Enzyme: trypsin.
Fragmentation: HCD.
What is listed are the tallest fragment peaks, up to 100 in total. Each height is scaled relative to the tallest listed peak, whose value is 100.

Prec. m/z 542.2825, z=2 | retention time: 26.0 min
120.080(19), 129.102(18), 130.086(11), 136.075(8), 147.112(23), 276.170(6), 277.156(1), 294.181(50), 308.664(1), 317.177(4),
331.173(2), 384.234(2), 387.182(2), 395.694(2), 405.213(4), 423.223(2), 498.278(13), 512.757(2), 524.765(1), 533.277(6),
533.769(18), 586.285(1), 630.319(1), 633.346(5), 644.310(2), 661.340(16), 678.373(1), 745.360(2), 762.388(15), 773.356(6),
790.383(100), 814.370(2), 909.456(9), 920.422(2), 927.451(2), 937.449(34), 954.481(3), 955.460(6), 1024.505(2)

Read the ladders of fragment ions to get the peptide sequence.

Precursor m/z = 542.2825, charge = 2+, neutral mass = 1082.550 Da.

The y ladder begins at 19.018 (water plus a proton) and is read from the C-terminus:
y1 147.112: +128.094 = K
y2 294.181: +147.069 = F
y3 423.223: +129.042 = E
y4 586.285: +163.062 = Y
y6 814.370: +228.085 = a gap, perhaps M + P, or N + N
y7 927.451: +113.081 = L/I
What remains between the final y ion and the whole peptide (MH+)? 156.11 = R

We read the b series from the N-terminus, starting from a proton (1.007):
b? 384.234: +383.227 = unidentified residues
b? 498.278: +114.044 = N
b? 661.340: +163.062 = Y
b? 790.383: +129.043 = E
b? 937.449: +147.066 = F
Step from the last b ion to MH+ less water: 128.10 = K

Given the precursor mass, the b ion at 384.234 and the y ion at 814.370 break bonds that are 114.04 apart: N

So the match is RINNYEFK, and its mass works out to 1082.551 Da. Note that the steps do not separate L from I.

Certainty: 99%
Annotated peaks: immonium F = 120.080, y1-H2O = 129.102, y1-NH3 = 130.086, immonium Y = 136.075, y1 = 147.112, y2-H2O = 276.170, y2-NH3 = 277.156, y2 = 294.181, b5²⁺ = 331.173, b3 = 384.234, b6-NH3²⁺ = 387.182, b6²⁺ = 395.694, y3-H2O = 405.213, y3 = 423.223, b4 = 498.278, p-H2O²⁺ = 533.277, p-NH3²⁺ = 533.769, y4 = 586.285, a5 = 633.346, b5-NH3 = 644.310, b5 = 661.340, a6 = 762.388, b6-NH3 = 773.356, b6 = 790.383, y6 = 814.370, a7 = 909.456, b7-NH3 = 920.422, y7 = 927.451, b7 = 937.449